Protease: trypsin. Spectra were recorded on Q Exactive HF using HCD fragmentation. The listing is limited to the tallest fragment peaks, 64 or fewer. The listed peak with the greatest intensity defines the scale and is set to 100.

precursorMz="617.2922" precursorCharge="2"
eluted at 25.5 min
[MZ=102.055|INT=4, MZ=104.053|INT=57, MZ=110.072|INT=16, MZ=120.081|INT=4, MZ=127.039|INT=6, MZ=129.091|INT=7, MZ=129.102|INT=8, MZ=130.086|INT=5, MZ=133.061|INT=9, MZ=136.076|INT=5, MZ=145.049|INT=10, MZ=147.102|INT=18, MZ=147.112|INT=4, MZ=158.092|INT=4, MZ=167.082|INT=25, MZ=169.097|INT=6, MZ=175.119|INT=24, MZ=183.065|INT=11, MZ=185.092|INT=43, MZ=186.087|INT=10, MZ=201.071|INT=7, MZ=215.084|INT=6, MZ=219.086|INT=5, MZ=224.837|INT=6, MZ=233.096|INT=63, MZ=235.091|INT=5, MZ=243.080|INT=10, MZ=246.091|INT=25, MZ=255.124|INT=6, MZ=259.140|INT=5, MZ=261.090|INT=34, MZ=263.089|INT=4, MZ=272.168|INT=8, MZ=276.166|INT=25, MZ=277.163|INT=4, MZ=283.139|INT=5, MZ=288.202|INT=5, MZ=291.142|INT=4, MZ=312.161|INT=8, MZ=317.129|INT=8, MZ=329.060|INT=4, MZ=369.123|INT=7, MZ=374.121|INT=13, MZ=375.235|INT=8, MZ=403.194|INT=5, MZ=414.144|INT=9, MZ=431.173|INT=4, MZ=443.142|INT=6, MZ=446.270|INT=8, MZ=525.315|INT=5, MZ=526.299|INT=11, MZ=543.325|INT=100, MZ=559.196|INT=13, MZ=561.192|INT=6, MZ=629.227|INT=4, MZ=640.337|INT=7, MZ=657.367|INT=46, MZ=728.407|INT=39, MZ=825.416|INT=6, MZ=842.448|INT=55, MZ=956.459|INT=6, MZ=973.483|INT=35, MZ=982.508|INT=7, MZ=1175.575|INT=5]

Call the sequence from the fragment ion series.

Precursor m/z = 617.2922, charge = 2+, neutral mass = 1232.570 Da.

y-ion series, C-terminus onward, starting at 19.018 (water plus a proton):
y1 175.119: +156.101 = R
y2 276.166: +101.047 = T
y3 375.235: +99.069 = V
y4 446.270: +71.035 = A
y5 543.325: +97.055 = P
y6 657.367: +114.042 = N
y7 728.407: +71.040 = A
y8 842.448: +114.041 = N
y9 973.483: +131.035 = M
Mass difference, last y ion to MH+: 260.09 = tentatively E + M, order unknown

Reading, N- to C-terminus: (260.09 Da)MNANPAVTR (unresolved stretches are given as masses).

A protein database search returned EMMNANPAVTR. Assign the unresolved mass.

EM accounts for the 260.09 gap (calc. 260.083).
Whole peptide: calculated 1232.564 Da, measured 1232.570.

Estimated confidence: 99%
Fragment ions:
102.055: a1
104.053: immonium M
158.092: y1-NH3
169.097: int PA
175.119: y1
186.087: int NA
233.096: a2
235.091: int MM-CO
243.080: b2-H2O
246.091: int MN
259.140: y2-NH3
261.090: b2
263.089: int MM
272.168: y5(2+)
276.166: y2
283.139: int ANP
317.129: int MNA
374.121: b3-H2O
375.235: y3
431.173: int MNAN
446.270: y4
525.315: y5-H2O
526.299: y5-NH3
543.325: y5
559.196: b5-H2O
640.337: y6-NH3
657.367: y6
728.407: y7
825.416: y8-NH3
842.448: y8
956.459: y9-NH3
973.483: y9